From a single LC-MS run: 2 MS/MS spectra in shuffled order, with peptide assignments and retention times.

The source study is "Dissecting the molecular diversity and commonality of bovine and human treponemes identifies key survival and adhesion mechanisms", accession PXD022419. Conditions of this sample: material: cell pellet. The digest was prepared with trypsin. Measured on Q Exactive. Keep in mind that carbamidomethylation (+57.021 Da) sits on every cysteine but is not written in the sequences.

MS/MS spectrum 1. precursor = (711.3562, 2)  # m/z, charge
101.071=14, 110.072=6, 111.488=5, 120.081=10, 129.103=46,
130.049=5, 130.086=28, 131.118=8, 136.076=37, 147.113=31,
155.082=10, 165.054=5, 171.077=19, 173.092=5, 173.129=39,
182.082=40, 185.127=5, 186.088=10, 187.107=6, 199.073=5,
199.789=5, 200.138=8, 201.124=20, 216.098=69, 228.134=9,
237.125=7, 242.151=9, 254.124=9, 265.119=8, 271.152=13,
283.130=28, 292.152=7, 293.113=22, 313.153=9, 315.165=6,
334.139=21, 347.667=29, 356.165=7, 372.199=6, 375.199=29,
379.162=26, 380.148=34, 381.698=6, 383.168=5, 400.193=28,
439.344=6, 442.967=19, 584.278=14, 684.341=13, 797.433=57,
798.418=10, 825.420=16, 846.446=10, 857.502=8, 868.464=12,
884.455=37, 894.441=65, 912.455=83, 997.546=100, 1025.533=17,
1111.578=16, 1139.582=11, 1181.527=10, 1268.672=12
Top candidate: NREPSQISINTY [near certain, 99%]
Assignments:
a(9): 997.546
b(8): 912.455
b(8)-H2O: 894.441
a(7): 797.433
y(1): 182.082
a(8): 884.455
imm Y: 136.076
y(3)-NH3: 380.148
b(6)-H2O++: 347.667
y(2): 283.130
b(3): 400.193
y(3)-H2O: 379.162
b(9): 1025.533
b(7): 825.420
imm Q: 101.071
b(5): 584.278
b(2): 271.152
b(10): 1139.582
b(2)-NH3: 254.124
PSQ internal: 313.153
y(2)-H2O: 265.119
SIN internal: 315.165
a(3): 372.199
b(3)-NH3: 383.168
Recorded at 40.1 min

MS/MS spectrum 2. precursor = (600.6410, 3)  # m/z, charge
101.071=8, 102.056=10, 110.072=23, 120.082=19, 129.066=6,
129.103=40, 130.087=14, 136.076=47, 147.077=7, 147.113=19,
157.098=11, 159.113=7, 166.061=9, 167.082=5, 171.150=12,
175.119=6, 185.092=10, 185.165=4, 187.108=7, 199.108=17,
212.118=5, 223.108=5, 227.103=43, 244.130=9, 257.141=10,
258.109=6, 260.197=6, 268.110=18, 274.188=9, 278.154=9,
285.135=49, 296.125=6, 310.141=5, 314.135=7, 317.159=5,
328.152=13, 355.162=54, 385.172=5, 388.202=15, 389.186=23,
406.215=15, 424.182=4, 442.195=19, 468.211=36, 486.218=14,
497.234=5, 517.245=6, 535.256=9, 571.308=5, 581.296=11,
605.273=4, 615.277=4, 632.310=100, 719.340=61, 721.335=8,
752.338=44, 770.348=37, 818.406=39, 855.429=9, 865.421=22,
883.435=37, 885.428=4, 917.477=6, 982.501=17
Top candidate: FHPETGTLVVSPEQMK [near certain, 99%]
Assignments:
y(5): 632.310
y(6): 719.340
PEQ internal: 355.162
b(2): 285.135
b(7)-H2O: 752.338
PE internal: 227.103
y(1)-H2O: 129.103
y(7): 818.406
b(8): 883.435
b(7): 770.348
imm H: 110.072
y(3)-NH3: 389.186
b(8)-H2O: 865.421
y(1): 147.113
imm F: 120.082
SPEQ internal: 442.195
PE-CO internal: 199.108
b(9): 982.501
y(3): 406.215
y(3)-H2O: 388.202
PETGT internal: 486.218
y(1)-NH3: 130.087
PET internal: 328.152
SP-CO internal: 157.098
imm E: 102.056
SP internal: 185.092
a(2): 257.141
y(2): 278.154
y(4): 535.256
imm Q: 101.071
VS internal: 187.108
SPE internal: 314.135
VS-CO internal: 159.113
y(4)-H2O: 517.245
SPE-H2O internal: 296.125
y(8): 917.477
EQ internal: 258.109
PET-H2O internal: 310.141
SP-H2O internal: 167.082
PETG internal: 385.172
y(5)-NH3: 615.277
Recorded at 43.7 min